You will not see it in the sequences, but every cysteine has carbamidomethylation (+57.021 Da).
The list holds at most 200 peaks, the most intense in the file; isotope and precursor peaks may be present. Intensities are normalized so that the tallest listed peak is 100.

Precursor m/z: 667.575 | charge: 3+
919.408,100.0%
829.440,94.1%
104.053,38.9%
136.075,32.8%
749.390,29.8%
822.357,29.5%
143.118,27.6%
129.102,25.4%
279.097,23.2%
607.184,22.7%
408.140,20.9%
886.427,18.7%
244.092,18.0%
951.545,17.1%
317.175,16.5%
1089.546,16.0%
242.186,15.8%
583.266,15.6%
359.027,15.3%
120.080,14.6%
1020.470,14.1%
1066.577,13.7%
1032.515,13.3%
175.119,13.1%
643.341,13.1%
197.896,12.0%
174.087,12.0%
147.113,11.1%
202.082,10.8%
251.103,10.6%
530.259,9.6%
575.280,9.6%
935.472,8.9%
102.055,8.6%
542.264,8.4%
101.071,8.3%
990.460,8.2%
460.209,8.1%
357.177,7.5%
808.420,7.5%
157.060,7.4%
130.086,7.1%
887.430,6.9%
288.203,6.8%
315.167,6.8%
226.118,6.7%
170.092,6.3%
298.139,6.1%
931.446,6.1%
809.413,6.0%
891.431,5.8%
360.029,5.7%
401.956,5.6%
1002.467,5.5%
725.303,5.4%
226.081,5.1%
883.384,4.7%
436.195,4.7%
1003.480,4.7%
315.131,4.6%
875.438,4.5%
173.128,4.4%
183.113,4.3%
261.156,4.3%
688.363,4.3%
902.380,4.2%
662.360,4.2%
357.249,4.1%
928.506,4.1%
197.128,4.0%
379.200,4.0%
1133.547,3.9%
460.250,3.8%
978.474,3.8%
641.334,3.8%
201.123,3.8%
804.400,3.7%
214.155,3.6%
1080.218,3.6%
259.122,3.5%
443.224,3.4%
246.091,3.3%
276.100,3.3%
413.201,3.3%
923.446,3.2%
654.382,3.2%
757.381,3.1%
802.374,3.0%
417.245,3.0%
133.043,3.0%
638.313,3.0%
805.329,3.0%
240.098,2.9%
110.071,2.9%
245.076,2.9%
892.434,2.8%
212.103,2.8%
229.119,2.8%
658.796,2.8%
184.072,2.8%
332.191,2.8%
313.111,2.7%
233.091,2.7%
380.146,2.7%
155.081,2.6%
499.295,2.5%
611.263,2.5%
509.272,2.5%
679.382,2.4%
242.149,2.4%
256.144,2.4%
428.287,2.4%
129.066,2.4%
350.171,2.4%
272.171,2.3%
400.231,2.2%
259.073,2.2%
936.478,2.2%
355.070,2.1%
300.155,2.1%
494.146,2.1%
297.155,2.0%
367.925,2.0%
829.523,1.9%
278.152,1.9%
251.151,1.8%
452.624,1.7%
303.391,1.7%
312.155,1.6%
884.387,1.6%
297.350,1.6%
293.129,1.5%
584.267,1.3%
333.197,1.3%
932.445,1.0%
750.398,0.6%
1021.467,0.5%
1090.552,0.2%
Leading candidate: NSECCSGYCNWFTCR, probability 0.90
Elemental formula: C80H113N25O28S4
Share of listed intensity explained: 11%
Protein: UPF0506 domain-containing protein (c18731_g1_i1, A0A146MG43)
Taxon: Schistosoma mansoni
Neutral mass: 1999.703 Da
Residues whose order the peaks leave open: N1-S2, E3-C9, N10-W11, T13-C14
Matched peaks: 136.075 imm(Y), 583.266 y4, 120.080 imm(F), 175.119 y1, 174.087 a2, 202.082 b2, 102.055 imm(E), 883.384 y6, 436.195 y3, 133.043 imm(C(cam)), 184.072 b2-H2O, 313.111 b3-H2O, 884.387 y6 isotope, 584.267 y4 isotope
Likely also present: KQSDAINELADQLDQANK, charge 3, m/z 667.67; its peaks: 147.113 y1, 261.156 y2, 332.191 y3, 460.250 y4, 530.259 b5, 575.280 y5, 643.341 b6, 688.363 y6, 757.381 b7, 886.427 b8, 931.446 y8

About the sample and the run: The sample was taken from Schistosoma mansoni. Dissected worm fragments were sonicated, denatured with RapiGest, reduced, alkylated and trypsin-digested; 700 ng of peptides per run were separated over a 90 min gradient on a Q Exactive HF in positive mode with Top16 DDA. The sample: material: esophageal fragment of adult worm; time: adult, 45 days after mouse infection. Digestion: trypsin. The mass spectrometer used for acquisition was Q Exactive HF.